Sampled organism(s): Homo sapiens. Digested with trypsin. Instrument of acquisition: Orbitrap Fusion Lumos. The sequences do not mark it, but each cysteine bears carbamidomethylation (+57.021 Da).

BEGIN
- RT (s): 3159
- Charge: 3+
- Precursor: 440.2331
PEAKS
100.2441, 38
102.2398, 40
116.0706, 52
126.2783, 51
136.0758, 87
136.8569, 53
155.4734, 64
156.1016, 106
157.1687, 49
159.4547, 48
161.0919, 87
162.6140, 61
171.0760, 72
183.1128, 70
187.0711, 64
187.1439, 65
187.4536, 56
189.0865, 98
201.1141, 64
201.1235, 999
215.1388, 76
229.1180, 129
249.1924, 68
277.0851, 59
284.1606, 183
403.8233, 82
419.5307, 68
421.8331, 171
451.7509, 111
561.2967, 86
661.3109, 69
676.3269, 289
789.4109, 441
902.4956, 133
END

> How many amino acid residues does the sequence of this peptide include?
11 residues long.

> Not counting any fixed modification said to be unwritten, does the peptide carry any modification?
No.

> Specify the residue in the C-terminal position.
Lysine, symbol K.

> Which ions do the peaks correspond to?
y4 561.2967, y5 +D 676.3269, y6 +L 789.4109, y7 +I 902.4956, y7++ 451.7509, b2 +DI 229.1180, a2 201.1235, int(ST-CO) 161.0919, int(ST-H2O) 171.0760, int(TI-CO) 187.1439, int(ST) 189.0865, int(TI) 215.1388

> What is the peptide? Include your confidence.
{"DISTILDEERK": "99%"}

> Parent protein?
Remodeling and spacing factor 1 (RSF1, Q96T23), residues 1062 to 1072.

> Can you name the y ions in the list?
y4, y5, y6 and y7.

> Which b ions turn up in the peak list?
b2.